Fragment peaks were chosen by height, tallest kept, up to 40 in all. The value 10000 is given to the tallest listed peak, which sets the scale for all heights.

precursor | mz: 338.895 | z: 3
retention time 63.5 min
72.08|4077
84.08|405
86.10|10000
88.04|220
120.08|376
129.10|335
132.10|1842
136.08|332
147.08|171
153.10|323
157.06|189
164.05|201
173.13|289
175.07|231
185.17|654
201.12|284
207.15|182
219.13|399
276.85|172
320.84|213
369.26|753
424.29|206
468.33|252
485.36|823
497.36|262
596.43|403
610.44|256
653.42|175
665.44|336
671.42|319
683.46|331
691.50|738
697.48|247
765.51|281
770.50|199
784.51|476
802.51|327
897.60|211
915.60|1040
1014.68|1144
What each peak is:
y1 132.10
y2 219.13
y7 802.51
y8 915.60
b3 369.26
b4 468.33
b5 596.43
y2-H2O 201.12
y7-H2O 784.51
y8-H2O 897.60
b6-H2O 691.50
a2 185.17
int SS-CO 147.08
int SS-H2O 157.06
int SS 175.07
int LRVK 497.36
imm V 72.08
imm K-NH3 84.08
imm L/I 86.10
Top candidate: VLRVKLSSL [confident]
Mods: none; Elemental formula: C46H87N13O12; Matched intensity: 77%; Bond coverage: 7 of 8; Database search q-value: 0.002; Protein: Small ribosomal subunit protein mS35 (MRPS35, P82673); Residues: 172-180; Measured neutral mass: 1013.663 Da

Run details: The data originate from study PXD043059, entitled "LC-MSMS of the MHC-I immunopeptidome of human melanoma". The sample analysed here came from Homo sapiens. Sample details: extract: MHC class I immunoprecipitated peptides. These are peptides measured without any protease digest. Measurements were performed with orbitrap as the instrument.